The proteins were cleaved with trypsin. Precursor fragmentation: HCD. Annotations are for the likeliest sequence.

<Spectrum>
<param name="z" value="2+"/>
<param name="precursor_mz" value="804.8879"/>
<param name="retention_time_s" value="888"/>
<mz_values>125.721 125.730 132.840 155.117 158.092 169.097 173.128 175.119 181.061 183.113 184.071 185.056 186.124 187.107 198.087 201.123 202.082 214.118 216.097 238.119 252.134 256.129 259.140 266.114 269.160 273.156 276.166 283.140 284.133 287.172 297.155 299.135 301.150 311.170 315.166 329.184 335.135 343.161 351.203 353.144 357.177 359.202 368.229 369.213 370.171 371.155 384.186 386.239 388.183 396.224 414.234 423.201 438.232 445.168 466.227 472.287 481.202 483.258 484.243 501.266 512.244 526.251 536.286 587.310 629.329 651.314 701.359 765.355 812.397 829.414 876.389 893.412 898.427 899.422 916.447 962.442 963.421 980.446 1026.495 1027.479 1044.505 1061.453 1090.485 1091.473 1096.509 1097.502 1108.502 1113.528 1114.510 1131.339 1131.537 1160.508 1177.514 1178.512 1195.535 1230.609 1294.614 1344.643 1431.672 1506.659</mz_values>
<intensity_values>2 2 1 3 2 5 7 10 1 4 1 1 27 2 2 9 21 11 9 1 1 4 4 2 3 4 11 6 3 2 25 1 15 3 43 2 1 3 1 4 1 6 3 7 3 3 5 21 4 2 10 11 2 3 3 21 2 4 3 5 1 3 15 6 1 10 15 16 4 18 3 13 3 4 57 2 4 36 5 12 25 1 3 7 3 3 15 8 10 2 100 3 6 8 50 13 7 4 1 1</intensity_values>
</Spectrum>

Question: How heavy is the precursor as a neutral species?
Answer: Taking the proton mass 1.00728 off the m/z and then multiplying by 2 gives 1607.761 Da.

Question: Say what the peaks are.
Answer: y1-NH3 158.09, a2 173.13, y1 175.12, b2-H2O 183.11, b2 201.12, y2-NH3 259.14, y2 276.17, int. SNV-H2O 283.14, a3 287.17, b3-H2O 297.16, int. SNV 301.15, b3 315.17, int. NDL 343.16, y3-CH4SO 359.20, a4 386.24, int. SNVS 388.18, b4-H2O 396.22, b4 414.23, y3 423.20, int. SQND 445.17, y4-CH4SO 472.29, b5-H2O 483.26, b5-NH3 484.24, b5 501.27, y4 536.29, y5-CH4SO 587.31, b6 629.33, y5 651.31, y6-CH4SO 701.36, y6 765.36, y7-CH4SO 829.41, y7-NH3 876.39, y7 893.41, y8-CH4SO 916.45, y8-H2O 962.44, y8-NH3 963.42, y8 980.45, y9-CH4SO 1044.51, y9-H2O 1090.49, y9-NH3 1091.47, y9 1108.50, y10-CH4SO 1131.54, y10-H2O 1177.51, y10-NH3 1178.51, y10 1195.54, y11-CH4SO 1230.61, y11 1294.61, y12-CH4SO 1344.64, y13-CH4SO 1431.67

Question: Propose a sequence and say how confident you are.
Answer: LSNVSQSQNDLM(+15.99)TR, 99%